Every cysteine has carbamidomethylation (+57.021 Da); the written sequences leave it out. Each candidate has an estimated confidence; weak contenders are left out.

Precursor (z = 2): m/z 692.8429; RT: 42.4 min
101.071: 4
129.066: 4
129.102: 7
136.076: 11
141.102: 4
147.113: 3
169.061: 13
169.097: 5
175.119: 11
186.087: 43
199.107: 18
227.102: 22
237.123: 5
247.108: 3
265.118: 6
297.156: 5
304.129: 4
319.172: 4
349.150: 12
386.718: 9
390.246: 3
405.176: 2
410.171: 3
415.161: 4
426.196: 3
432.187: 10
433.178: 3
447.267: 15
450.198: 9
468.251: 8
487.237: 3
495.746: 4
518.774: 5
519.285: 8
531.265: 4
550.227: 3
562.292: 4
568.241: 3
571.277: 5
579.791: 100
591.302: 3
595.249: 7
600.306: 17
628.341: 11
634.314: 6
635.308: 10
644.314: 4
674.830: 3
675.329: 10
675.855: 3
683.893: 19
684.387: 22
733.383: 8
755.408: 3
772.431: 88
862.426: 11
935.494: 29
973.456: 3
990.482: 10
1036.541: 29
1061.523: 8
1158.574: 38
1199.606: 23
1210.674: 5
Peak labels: 772.431 is y(7), 186.087 is b(2), 1036.541 is y(9), 935.494 is y(8), 1199.606 is y(10), 600.306 is y(10)++, 447.267 is y(4), 169.061 is b(2)-NH3, 349.150 is b(3), 175.119 is y(1), 136.076 is imm(Y), 432.187 is b(4)-H2O, 450.198 is b(4), 386.718 is y(7)++, 468.251 is y(8)++, 595.249 is b(5)-H2O, 265.118 is int(YT), 518.774 is y(9)++, 237.123 is int(YT-CO), 319.172 is y(3), 562.292 is y(5), 101.071 is imm(Q), 247.108 is int(YT-H2O), 755.408 is y(7)-NH3, 591.302 is y(10)-H2O++
Top candidate: GQYTYPLDKGSR (good, 90%)
Modified residues: none
Chemical formula: C61H93N17O20
Theoretical neutral mass: 1383.6783 Da
Precursor error: -5.1 ppm
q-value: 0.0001
Source protein: V-type ATP synthase alpha chain (atpA, A0A414L3Q8)
Location: 105-116
Protein's organism: Bacteroides intestinalis
Measured neutral mass: 1383.671 Da
Order taken from the database: G1-Q2, P6-L7, G10-S11

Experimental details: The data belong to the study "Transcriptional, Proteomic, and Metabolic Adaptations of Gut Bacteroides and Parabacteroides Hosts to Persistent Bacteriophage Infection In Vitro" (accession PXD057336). Digestion enzyme: trypsin. How were the spectra acquired? On Orbitrap Exploris 480, using HCD.